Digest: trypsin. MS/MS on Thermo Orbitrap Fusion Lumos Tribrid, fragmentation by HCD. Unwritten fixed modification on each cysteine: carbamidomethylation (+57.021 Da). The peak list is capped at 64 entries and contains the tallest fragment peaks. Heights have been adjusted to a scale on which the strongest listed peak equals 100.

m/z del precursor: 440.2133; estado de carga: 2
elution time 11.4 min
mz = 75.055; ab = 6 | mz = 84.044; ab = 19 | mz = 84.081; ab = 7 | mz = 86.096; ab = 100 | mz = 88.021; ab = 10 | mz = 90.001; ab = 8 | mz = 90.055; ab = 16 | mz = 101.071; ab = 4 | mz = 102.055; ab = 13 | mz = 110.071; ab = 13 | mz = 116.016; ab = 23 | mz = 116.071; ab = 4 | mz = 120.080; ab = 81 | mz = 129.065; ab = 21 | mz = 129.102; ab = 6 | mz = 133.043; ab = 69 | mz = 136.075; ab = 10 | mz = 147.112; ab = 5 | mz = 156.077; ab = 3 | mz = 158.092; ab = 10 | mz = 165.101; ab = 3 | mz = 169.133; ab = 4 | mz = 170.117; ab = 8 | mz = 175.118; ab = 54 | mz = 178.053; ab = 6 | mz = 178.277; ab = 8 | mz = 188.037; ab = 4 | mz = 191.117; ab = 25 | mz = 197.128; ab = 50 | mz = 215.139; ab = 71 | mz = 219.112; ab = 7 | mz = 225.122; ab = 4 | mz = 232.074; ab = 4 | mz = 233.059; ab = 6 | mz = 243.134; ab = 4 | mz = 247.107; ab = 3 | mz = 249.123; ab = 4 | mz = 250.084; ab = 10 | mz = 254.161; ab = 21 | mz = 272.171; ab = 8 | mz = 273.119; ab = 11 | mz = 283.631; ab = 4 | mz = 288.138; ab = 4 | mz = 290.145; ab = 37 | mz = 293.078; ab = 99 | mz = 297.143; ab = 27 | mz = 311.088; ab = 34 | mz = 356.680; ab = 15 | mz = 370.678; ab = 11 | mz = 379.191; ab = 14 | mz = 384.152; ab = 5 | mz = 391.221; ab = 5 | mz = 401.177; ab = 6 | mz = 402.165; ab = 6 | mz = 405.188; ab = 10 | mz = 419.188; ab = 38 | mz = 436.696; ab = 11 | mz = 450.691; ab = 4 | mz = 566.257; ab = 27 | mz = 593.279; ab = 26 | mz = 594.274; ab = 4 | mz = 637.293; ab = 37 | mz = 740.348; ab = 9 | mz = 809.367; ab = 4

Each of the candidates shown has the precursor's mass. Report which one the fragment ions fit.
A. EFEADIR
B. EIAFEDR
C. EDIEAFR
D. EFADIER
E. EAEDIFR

B, i.e. EIAFEDR.

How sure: 99%
Fragment matches: Imm-E-H2O at 84.04, Imm-L/I at 86.10, a1 at 102.06, Imm-F at 120.08, y1-NH3 at 158.09, y1 at 175.12, internal-AF-CO at 191.12, a2 at 215.14, internal-AF at 219.11, b2-H2O at 225.12, b2 at 243.13, y2-NH3 at 273.12, y4^2+ at 283.63, y2 at 290.15, y3-H2O at 401.18, y3-NH3 at 402.17, y3 at 419.19, y4 at 566.26, y5 at 637.29